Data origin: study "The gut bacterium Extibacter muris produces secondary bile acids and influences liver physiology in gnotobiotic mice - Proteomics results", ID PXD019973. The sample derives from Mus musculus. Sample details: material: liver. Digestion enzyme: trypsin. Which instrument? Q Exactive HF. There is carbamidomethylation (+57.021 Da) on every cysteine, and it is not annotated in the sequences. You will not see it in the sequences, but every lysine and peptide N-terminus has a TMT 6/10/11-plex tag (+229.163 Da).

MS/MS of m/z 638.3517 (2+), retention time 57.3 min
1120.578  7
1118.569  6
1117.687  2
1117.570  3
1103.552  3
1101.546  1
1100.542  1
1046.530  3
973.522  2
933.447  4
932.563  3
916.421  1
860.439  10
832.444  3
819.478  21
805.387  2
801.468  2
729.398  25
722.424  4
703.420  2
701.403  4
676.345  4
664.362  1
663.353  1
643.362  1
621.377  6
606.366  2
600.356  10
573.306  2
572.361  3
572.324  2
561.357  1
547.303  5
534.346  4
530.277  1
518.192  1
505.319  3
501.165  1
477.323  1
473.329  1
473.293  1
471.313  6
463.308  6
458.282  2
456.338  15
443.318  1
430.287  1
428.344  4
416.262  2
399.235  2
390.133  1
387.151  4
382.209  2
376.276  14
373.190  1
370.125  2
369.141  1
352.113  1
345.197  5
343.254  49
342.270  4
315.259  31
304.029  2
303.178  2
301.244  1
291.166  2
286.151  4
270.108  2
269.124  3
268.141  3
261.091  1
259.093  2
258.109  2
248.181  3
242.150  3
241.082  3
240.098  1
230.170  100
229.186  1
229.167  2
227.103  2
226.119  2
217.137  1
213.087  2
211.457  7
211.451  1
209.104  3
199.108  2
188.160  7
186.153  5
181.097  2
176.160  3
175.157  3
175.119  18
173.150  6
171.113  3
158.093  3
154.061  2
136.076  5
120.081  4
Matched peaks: 175.12 y1 +R, 303.18 y2 +Q, 416.26 y3 +L, 547.30 y4 +M, 676.35 y5 +E, 805.39 y6 +E, 933.45 y7 +Q, 343.25 b1 +L, 471.31 b2 +Q, 600.36 b3 +E, 729.40 b4 +E, 860.44 b5 +M, 973.52 b6 +L, 158.09 y1-NH3, 286.15 y2-NH3, 399.24 y3-NH3, 530.28 y4-NH3, 916.42 y7-NH3, 315.26 a1, 443.32 a2, 572.36 a3, 701.40 a4, 832.44 a5, 369.14 internal QEE-H2O, 373.19 internal MLQ, 387.15 internal QEE, 390.13 internal EEM, 518.19 internal QEEM, 230.17 intact tag
Top candidate: LQEEMLQR
Probability: 99%
Not ruled out: n/a
Modified residues: only the fixed ones | Formula: C51[13C]4H95N14[15N]O17S | Calculated monoisotopic mass: 1274.6856 Da | Mass error: +2.6 ppm | Intensity explained: 56% | Cleavages seen: 7 of 7 | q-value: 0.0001 | Protein: Vimentin (Vim, P20152) | Protein positions: 189-196 | Organism: Mus musculus | Observed mass: 1274.689 Da | Order not shown by the fragments: none
Probable second peptide in the scan: IIPTSASK, 2+, precursor 637.91. Ions: 376.28 y1, 456.34 b2, 463.31 y2, 534.35 y3, 621.38 y4, 722.42 y5, 819.48 y6, 932.56 y7